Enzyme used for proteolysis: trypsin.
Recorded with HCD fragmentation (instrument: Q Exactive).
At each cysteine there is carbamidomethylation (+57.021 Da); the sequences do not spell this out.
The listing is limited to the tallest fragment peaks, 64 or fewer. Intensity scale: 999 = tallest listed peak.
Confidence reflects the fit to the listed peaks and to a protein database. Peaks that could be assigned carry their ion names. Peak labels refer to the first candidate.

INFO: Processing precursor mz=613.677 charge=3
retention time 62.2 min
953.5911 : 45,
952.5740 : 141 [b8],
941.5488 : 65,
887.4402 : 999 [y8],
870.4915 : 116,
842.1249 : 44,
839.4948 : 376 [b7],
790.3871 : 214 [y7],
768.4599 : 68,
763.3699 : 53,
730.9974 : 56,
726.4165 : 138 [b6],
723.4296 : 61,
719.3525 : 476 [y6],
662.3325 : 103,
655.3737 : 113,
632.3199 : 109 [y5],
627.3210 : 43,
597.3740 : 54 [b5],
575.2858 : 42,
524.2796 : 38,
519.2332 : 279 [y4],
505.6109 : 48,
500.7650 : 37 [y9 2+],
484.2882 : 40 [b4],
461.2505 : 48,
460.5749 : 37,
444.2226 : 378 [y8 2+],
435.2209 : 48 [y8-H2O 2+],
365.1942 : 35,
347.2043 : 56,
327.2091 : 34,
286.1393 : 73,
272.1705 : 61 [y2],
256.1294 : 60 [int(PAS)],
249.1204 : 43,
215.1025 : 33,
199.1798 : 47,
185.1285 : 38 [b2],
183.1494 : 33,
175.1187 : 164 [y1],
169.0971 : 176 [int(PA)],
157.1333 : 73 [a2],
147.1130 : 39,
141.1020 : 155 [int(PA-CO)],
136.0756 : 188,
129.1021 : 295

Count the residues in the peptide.
Residues: 16.

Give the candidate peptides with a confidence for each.
1. AIGK(gg)LEIIPASLSCPR - 0.99

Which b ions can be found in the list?
b2, b4, b5, b6, b7 and b8.

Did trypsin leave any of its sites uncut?
No missed cleavages.

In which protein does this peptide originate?
C-X-C motif chemokine 10 (Cxcl10, P17515), residues 44 to 59.

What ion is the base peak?
Identity of m/z 887.4402: y8 - the last 8 residues (PASLSCPR), charge 1+.